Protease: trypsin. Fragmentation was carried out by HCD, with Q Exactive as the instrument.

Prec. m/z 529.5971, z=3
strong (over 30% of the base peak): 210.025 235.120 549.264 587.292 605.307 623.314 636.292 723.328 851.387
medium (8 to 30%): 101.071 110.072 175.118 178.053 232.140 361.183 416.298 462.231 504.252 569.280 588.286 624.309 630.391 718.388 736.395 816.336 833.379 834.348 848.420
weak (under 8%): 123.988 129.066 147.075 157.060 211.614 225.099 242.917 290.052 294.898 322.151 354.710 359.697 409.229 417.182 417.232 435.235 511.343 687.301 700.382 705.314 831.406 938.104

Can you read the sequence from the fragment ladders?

The precursor is at m/z 529.5971, its charge is 3+, and its neutral mass is 1585.769 Da.

The y ions, taken from the C-terminus, build up from water plus a proton (19.018):
y1 175.118: +156.100 = R
y2 232.140: +57.022 = G
y3 361.183: +129.043 = E
y4 462.231: +101.048 = T
y5 549.264: +87.033 = S
y6 636.292: +87.028 = S
y7 723.328: +87.036 = S
y8 851.387: +128.059 = Q
Last y ion to MH+: 735.39 = a stretch that the mass alone does not identify

b series, reading in from the N-terminus, initial value a proton (1.007):
b2 235.120: +234.113 = possibly A + Y, or F + S, or H + P
b3 322.151: +87.031 = S
b4 435.235: +113.084 = L/I
b6 623.314: +188.079 = possibly G + M, or S + T
b7 736.395: +113.081 = L/I

So far the sequence reads [234.113 Da]SL[188.079 Da]LQSSSTEGR, with masses in place of the unread parts. Read L as L or I.

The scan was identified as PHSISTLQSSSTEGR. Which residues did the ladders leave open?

234.113 Da is PH, whose residues add up to 234.112.
188.079 Da is ST, whose residues add up to 188.080.
The whole peptide comes to 1585.770 Da, against 1585.769 measured.

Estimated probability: 99%
Ion assignments:
101.071: immonium Q
110.072: immonium H
175.118: y1
225.099: internal HS
232.140: y2
235.120: b2
322.151: b3
359.697: b7-H2O^2
361.183: y3
435.235: b4
462.231: y4
504.252: b5-H2O
549.264: y5
605.307: b6-H2O
623.314: b6
624.309: y12-H2O^2
636.292: y6
705.314: y7-H2O
718.388: b7-H2O
723.328: y7
736.395: b7
833.379: y8-H2O
851.387: y8